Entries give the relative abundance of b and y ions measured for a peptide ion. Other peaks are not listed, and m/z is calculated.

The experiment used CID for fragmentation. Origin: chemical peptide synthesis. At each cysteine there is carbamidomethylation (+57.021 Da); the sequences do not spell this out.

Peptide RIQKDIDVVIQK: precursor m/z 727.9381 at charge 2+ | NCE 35
275.171 21 y2
388.255 37 y3
398.251 11 b3
484.780 16 b8^2
487.324 16 y4
526.346 21 b4
529.316 11 y9^2
534.314 21 b9^2
586.392 68 y5
590.856 26 b10^2
593.346 63 y10^2
641.373 53 b5
654.885 21 b11^2
754.457 16 b6
814.503 32 y7
869.484 95 b7
929.530 11 y8
968.552 32 b8
1067.621 63 b9
1180.705 100 b10
1308.763 16 b11

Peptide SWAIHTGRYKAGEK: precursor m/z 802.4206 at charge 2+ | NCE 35
274.119 9 b2
333.177 7 y3
345.156 24 b3
404.214 20 y4
454.751 2 y8^2
455.238 2 b8^2
458.240 4 b4
505.275 2 y9^2
532.309 6 y5
536.770 2 b9^2
573.804 17 y10^2
595.299 15 b5
600.817 9 b10^2
630.346 22 y11^2
636.336 11 b11^2
664.847 6 b12^2
665.865 24 y12^2
695.372 9 y6
696.346 15 b6
729.368 100 b13^2
753.368 6 b7
758.905 7 y13^2
851.473 2 y7
908.495 20 y8
909.469 20 b8
1009.543 31 y9
1072.532 7 b9
1146.601 37 y10
1200.627 24 b10
1259.686 4 y11
1271.664 13 b11
1328.686 4 b12
1330.723 6 y12
1457.728 4 b13

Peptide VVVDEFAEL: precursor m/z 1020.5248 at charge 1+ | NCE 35
479.250 3 y4
542.282 6 b5
608.293 3 y5
689.350 15 b6
723.320 3 y6
760.388 35 b7
822.388 5 y7
889.430 100 b8
921.456 5 y8

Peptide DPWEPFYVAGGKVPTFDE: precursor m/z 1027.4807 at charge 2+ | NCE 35
399.166 10 b3
410.156 5 y3
510.753 2 y10^2
511.203 2 y4
528.209 32 b4
560.288 2 y11^2
608.256 100 y5
707.325 17 y6
723.856 2 b13^2
763.880 12 y14^2
772.330 7 b6
822.906 5 b15^2
828.401 4 y15^2
835.420 7 y7
892.441 14 y8
896.441 33 b16^2
921.441 25 y16^2
935.393 17 b7
949.463 36 y9
953.954 30 b17^2
969.967 13 y17^2
1020.500 3 y10
1034.462 5 b8
1105.499 26 b9
1119.568 22 y11
1162.520 8 b10
1219.542 5 b11
1282.631 9 y12
1347.637 14 b12
1429.700 9 y13
1446.705 96 b13
1526.753 69 y14
1644.806 3 b15
1655.795 8 y15

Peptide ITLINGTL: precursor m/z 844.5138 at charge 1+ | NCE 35
328.223 22 b3
404.214 49 y4
441.307 43 b4
517.298 61 y5
555.350 66 b5
612.372 44 b6
630.382 34 y6
713.419 100 b7
731.430 29 y7

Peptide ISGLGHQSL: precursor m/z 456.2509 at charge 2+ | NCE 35
132.102 1 y1
201.123 35 b2
219.134 5 y2
242.629 1 y4^2
258.145 7 b3
327.682 1 y6^2
347.193 7 y3
356.193 16 y7^2
371.229 11 b4
390.704 25 b8^2
399.709 29 y8^2
428.250 7 b5
484.251 3 y4
541.273 39 y5
565.309 7 b6
654.357 7 y6
693.368 12 b7
711.378 100 y7
780.400 16 b8
798.410 44 y8

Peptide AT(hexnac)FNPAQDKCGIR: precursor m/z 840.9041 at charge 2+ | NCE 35
288.203 1 y2
345.224 11 y3
474.240 2 y8^2
505.255 22 y4
522.766 18 y9^2
523.240 9 b3
579.788 38 y10^2
588.780 2 b9^2
633.350 66 y5
637.283 25 b4
653.322 63 y11^2
668.796 3 b10^2
734.336 3 b5
748.377 27 y6
753.848 3 b12^2
805.373 6 b6
876.436 16 y7
933.431 2 b7
947.473 8 y8
1044.526 100 y9
1048.458 9 b8
1158.568 20 y10
1305.637 8 y11
1336.584 3 b10
1506.689 11 b12